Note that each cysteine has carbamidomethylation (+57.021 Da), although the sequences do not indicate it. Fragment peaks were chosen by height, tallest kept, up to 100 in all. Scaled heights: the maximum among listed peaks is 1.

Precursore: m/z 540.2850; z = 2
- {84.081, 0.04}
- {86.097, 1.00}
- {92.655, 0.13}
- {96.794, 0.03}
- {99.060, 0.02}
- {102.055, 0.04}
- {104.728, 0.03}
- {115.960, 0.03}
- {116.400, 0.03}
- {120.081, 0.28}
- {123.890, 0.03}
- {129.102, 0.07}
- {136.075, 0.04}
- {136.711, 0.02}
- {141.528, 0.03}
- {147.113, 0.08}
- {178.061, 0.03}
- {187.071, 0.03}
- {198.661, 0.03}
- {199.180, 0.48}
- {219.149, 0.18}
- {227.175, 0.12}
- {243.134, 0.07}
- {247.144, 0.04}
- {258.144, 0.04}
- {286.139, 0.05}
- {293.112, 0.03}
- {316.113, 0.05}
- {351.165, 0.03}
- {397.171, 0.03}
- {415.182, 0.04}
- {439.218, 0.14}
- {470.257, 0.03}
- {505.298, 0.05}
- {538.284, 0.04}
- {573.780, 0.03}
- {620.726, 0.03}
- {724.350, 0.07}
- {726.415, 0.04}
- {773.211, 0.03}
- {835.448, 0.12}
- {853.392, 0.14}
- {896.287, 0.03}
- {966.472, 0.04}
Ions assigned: 86.097 (immonium L/I), 199.180 (a2), 853.392 (y7), 439.218 (y3), 227.175 (b2), 147.113 (y1), 724.350 (y6), 243.134 (internal LE), 129.102 (y1-H2O), 286.139 (internal GEV), 316.113 (internal EGE), 258.144 (y2-H2O), 84.081 (immonium K-NH3), 136.075 (immonium Y), 415.182 (internal EGEV), 966.472 (y8), 538.284 (y4), 102.055 (immonium E), 187.071 (internal EG), 293.112 (internal YE)
Leading candidate: LLEGEVYEK
How sure: 99%
Molecular formula: C49H78N10O17 | Calculated mass: 1078.5546 Da | Mass error: +0.7 ppm | Protein match: Keratin 99 (LOC115581206, A0A671TU92) | Residues: 470-478 | Measured neutral mass: 1078.555 Da

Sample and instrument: Sample from Sparus aurata. Enzyme: trypsin. Tandem mass spectra were obtained on Q Exactive.